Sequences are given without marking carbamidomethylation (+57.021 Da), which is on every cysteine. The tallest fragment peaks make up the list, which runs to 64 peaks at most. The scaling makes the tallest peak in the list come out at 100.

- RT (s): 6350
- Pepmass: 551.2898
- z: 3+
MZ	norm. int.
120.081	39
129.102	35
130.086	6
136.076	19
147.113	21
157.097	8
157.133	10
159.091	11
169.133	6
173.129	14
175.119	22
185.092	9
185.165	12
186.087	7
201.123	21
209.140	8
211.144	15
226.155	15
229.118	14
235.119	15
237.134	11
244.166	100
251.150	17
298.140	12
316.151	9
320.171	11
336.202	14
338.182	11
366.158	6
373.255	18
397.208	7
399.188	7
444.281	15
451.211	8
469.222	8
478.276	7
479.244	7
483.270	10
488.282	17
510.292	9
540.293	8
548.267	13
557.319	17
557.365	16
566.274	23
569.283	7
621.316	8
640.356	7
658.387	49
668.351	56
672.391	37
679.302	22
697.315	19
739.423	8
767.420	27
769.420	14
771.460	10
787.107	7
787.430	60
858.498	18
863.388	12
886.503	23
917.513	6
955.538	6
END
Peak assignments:
- 244.166: y2+
- 672.391: y6+
- 129.102: y1-H2O+
- 566.274: b5+
- 679.302: b6-H2O+
- 147.113: y1+
- 697.315: b6+
- 858.498: y8+
- 557.365: y5+
- 226.155: y2-H2O+
- 444.281: y4+
- 548.267: b5-H2O+
- 863.388: b8-H2O+
- 298.140: internal DIS-H2O
- 320.171: internal HLS-H2O
- 338.182: internal HLS
- 771.460: y7+
- 316.151: internal DIS
- 469.222: internal HLSM
- 478.276: y9++
- 399.188: internal PSVD
- 479.244: b4+
- 366.158: b3+
- 130.086: y1-NH3+
- 955.538: y9+
Ranking:
#1 MPHLSMPSVDISLPK [high, 99%]
Mods: none
Error: +0.1 ppm
Bond coverage: 11 of 14
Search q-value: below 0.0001
Order not fixed by the main ion series: M1-H3, S12-L13

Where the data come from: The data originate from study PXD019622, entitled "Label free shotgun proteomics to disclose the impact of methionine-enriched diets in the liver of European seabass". Derived from Dicentrarchus labrax. Liver protein extracted in urea/thiourea/CHAPS, 2-D cleanup, SP3 preparation, Trypsin/LysC digestion; nanoLC on 50 cm C18 EASY-Spray column coupled to Q Exactive, positive DDA top-10 HCD; TOP3 precursor-intensity label-free quantification. Conditions of this sample: material: liver; time: 85 days of feeding. The protein sample was treated with trypsin for digestion. The peptides were measured on Q Exactive.